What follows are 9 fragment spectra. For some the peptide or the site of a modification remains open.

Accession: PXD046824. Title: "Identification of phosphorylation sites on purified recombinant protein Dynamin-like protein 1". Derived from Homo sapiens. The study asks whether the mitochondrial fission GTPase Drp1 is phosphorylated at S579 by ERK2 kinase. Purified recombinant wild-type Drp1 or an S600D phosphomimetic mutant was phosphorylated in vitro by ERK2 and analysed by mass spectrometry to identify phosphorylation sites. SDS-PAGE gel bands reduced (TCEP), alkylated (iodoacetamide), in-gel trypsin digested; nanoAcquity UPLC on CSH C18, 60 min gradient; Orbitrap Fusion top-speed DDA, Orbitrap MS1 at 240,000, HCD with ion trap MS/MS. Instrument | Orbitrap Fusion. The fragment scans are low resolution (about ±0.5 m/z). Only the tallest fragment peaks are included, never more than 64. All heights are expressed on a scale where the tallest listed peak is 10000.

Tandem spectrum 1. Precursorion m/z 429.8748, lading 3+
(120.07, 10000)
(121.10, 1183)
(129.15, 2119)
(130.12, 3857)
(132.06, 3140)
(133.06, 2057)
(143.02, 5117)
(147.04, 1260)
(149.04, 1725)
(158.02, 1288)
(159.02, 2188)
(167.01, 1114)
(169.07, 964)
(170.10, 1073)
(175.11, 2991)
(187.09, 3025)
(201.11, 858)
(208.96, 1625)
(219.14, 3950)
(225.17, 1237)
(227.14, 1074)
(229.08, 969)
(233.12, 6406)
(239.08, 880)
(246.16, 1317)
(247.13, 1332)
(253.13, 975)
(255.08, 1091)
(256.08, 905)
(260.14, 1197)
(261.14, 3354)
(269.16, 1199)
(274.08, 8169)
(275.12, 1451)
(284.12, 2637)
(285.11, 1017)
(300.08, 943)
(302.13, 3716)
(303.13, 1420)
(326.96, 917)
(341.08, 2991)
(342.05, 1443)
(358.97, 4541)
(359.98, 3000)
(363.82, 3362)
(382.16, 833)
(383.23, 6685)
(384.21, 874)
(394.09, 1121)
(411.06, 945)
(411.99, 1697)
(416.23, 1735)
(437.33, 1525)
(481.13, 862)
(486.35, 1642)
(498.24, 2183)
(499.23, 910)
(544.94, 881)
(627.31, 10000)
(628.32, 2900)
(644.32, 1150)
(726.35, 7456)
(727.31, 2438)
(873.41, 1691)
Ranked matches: no confident match

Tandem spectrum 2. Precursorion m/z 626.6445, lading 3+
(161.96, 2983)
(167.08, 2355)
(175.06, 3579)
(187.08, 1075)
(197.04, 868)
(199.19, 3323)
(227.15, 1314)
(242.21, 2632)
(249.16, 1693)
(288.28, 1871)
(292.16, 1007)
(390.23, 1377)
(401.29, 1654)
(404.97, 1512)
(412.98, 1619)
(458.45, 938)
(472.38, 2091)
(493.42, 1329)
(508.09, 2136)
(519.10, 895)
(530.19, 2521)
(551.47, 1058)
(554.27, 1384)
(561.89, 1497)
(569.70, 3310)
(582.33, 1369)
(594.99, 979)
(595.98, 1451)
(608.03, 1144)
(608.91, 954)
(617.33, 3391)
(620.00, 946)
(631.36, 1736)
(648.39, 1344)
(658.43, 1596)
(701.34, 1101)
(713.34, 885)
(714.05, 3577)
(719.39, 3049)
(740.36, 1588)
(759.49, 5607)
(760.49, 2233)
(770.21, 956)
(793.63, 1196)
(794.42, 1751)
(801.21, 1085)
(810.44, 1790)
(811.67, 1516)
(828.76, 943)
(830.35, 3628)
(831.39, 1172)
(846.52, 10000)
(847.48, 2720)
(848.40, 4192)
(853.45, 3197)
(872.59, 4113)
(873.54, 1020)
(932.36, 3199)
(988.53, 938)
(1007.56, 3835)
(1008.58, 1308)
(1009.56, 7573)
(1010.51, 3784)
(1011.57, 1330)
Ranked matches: unassigned

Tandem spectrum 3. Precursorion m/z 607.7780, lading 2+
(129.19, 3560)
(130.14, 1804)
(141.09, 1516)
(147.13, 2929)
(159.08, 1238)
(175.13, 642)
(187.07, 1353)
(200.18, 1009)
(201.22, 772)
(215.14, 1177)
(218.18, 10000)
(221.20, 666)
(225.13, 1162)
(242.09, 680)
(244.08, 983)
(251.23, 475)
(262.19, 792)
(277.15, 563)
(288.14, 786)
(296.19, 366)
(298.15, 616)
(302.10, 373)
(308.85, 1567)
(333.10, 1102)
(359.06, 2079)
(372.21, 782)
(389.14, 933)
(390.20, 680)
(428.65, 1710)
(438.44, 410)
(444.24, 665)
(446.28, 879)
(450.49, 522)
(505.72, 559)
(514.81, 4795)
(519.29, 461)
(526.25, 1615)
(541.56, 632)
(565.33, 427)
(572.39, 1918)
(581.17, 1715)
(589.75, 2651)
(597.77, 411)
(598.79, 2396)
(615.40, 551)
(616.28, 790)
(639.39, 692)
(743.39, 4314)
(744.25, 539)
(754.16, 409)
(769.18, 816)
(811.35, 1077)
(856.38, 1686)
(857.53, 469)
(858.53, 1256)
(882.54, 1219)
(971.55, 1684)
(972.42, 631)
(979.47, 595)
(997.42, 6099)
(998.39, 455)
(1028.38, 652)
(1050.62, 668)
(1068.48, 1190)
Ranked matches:
- KGDIGAFDS[Phospho]PK: 50%
- QNHEEIMDAK: 10%
- something else: 40%
Assigned peaks for the leading candidate: 147.13 y1, 244.08 y2, 526.25 y4, 971.55 b9, 1068.48 b10, 129.19 y1-H2O, 288.14 y5-H3PO4^2, 1050.62 b10-H2O, 598.79 parent-H2O^2, 972.42 b9 13C

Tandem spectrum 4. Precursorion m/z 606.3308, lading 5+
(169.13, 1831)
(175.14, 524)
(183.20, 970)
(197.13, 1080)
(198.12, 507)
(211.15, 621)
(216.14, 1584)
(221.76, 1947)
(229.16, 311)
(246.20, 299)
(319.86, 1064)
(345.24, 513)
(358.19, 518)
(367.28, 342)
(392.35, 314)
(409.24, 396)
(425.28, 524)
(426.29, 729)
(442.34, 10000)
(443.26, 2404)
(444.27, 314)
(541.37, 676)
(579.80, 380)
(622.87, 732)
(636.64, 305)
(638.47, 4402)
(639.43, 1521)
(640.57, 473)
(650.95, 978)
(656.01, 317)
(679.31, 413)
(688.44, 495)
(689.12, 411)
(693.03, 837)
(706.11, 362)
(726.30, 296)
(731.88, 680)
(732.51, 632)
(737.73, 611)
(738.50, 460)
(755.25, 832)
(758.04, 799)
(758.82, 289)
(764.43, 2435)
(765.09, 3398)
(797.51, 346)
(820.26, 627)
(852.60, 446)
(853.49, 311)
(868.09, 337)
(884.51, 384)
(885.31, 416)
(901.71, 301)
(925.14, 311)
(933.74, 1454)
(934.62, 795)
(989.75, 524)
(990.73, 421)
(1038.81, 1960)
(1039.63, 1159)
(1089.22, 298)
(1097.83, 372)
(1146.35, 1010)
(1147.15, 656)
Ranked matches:
- SKPIPIM[Oxidation]PAS[Phospho]PQKGHAVNLLDVPVPVAR: 98%
Intensity explained: 55%
Protein match: Dynamin-1-like protein (DNM1L, O00429)
Position in protein: 607-634
Assigned peaks: 175.14 y1, 246.20 y2, 345.24 y3, 442.34 y4, 221.76 y4^2, 541.37 y5, 638.47 y6, 319.86 y6^2, 852.60 y8, 693.03 y19^3, 216.14 b2, 426.29 b4, 392.35 b7^2, 765.09 b14^2, 650.95 b18^3, 1146.35 b21^2, 229.16 y2-NH3, 425.28 y4-NH3, 409.24 b4-NH3, 443.26 y4 13C, 639.43 y6 13C, 853.49 y8 13C

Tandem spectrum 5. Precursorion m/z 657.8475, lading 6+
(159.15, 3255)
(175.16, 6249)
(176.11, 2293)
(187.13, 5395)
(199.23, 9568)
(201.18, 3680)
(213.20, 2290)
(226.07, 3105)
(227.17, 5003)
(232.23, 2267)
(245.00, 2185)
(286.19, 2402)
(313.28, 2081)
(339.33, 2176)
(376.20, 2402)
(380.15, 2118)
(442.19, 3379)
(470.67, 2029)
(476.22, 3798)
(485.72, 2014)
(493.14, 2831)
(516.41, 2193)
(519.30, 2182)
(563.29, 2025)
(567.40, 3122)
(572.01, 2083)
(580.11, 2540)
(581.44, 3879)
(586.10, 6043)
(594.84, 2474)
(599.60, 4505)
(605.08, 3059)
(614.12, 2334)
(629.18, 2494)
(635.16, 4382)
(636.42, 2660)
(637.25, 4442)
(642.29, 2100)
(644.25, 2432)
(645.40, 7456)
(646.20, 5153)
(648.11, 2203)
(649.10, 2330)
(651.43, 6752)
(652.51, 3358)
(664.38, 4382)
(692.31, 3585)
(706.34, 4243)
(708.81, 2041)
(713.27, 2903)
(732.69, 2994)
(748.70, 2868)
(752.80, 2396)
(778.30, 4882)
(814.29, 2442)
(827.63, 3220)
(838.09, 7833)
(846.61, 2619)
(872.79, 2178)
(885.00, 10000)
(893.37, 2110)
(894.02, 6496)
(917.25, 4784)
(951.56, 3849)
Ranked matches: unidentified

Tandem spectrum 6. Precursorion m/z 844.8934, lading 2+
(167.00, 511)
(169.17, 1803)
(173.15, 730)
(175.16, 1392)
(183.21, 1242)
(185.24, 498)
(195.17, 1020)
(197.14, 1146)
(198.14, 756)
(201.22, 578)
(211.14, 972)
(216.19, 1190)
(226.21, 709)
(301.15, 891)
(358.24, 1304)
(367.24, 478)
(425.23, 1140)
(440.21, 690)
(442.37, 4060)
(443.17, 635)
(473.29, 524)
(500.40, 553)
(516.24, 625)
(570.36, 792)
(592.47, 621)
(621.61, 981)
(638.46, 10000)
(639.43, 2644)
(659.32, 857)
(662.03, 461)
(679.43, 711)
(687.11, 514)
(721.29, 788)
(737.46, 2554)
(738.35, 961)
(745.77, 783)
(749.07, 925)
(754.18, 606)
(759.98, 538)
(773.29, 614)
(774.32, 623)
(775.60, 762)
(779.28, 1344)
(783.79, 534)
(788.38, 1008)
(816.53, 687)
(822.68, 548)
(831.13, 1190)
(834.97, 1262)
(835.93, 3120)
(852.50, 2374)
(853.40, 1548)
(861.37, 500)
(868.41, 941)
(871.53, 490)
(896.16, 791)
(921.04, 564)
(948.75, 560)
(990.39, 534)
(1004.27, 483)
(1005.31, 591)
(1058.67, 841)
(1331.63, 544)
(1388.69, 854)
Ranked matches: unassigned

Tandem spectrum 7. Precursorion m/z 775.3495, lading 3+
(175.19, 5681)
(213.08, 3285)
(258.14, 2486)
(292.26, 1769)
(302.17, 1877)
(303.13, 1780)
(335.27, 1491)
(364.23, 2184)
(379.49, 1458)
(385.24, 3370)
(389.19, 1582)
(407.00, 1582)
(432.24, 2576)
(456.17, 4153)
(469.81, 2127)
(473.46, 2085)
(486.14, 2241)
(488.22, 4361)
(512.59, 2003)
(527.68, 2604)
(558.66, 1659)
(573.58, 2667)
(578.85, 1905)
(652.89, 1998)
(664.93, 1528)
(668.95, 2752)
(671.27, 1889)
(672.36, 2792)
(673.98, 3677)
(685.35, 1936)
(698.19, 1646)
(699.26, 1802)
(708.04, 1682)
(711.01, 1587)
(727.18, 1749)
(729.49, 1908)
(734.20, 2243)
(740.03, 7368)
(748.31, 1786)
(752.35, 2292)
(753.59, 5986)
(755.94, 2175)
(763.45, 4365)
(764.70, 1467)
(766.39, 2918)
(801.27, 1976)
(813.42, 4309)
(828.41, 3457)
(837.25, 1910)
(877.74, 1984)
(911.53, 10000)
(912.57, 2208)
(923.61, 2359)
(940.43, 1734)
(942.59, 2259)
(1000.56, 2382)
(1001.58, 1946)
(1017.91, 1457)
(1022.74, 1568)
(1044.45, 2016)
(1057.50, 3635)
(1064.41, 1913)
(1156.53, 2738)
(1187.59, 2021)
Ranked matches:
- DKVASGGGGVGDGVQEPTT[Phospho]GNWR: 70%
- DKVASGGGGVGDGVQEPT[Phospho]TGNWR: 25%
The peaks do not settle the modification site.
Assigned peaks for the leading candidate: 175.19 y1, 911.53 y7, 456.17 y7^2, 672.36 b8, 729.49 b9, 828.41 b10, 1000.56 b12, 1057.50 b13, 1156.53 b14, 578.85 b14^2, 755.94 b17^2, 813.42 y7-H3PO4, 942.59 y20-H3PO4^2 or y8-H3PO4

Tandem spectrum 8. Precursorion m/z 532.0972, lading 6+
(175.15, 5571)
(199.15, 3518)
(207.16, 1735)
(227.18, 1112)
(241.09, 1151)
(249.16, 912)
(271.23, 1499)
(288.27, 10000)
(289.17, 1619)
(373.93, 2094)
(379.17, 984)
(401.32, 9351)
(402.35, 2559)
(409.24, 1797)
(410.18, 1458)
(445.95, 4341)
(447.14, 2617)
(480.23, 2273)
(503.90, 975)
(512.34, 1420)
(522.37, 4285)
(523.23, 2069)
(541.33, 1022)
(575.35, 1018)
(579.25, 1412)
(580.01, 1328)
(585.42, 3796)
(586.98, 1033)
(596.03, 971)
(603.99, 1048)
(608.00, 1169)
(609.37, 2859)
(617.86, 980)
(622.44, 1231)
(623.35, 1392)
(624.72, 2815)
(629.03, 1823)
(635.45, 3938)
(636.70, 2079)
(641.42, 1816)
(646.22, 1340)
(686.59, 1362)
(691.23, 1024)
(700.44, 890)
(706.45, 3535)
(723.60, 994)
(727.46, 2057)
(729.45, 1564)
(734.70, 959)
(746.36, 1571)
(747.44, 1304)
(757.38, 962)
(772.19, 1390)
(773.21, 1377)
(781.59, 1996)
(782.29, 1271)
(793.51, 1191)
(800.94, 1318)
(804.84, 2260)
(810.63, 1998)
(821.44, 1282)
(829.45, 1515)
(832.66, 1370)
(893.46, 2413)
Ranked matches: unidentified

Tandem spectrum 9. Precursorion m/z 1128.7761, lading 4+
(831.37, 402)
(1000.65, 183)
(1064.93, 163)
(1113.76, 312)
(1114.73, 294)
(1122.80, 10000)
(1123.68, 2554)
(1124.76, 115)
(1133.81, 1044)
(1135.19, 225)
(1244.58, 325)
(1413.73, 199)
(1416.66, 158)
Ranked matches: no confident match